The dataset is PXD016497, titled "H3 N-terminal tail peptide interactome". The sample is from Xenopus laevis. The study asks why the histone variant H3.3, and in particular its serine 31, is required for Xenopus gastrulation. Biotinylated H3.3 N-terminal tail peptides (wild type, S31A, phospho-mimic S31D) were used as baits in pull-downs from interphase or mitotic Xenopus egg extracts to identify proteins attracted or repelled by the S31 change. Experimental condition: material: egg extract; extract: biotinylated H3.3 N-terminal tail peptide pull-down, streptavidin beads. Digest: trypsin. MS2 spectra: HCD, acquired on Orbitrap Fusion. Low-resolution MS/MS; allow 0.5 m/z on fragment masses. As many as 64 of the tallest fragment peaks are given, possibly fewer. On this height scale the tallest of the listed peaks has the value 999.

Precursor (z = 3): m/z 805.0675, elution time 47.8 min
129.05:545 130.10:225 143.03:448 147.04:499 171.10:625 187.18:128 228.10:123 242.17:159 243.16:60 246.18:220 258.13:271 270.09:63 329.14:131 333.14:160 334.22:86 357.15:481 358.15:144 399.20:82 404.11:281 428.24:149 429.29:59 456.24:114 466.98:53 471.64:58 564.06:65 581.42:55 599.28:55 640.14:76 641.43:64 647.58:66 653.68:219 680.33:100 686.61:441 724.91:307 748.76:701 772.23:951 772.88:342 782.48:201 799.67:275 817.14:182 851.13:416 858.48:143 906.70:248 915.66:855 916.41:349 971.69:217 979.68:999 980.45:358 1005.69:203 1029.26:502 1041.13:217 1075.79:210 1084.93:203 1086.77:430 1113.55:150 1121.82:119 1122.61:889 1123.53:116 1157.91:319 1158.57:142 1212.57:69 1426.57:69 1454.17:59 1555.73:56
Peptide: VAADVKEYERENIDTFEASVK (almost certain)
Formula: C105H165N27O38
Calculated mass: 2412.1809 Da
Precursor error: -0.1 ppm
Neutral mass: 2412.181 Da
Identified fragments: 147.04 y1, 246.18 y2, 333.14 y3, 404.11 y4, 680.33 y6, 851.13 y14^2, 915.66 y15^2, 979.68 y16^2, 653.68 y16^3, 1029.26 y17^2, 686.61 y17^3, 1086.77 y18^2, 724.91 y18^3, 1121.82 y19^2, 748.76 y19^3, 1157.91 y20^2, 772.23 y20^3, 171.10 b2, 242.17 b3, 357.15 b4, 456.24 b5, 581.42 b10^2, 817.14 b14^2, 1005.69 b17^2, 1041.13 b18^2, 1084.93 b19^2, 129.05 y1-H2O, 228.10 y2-H2O, 143.03 a2, 329.14 a4, 428.24 a5, 858.48 b15-H2O^2 or b8-H2O, 358.15 b4 isotope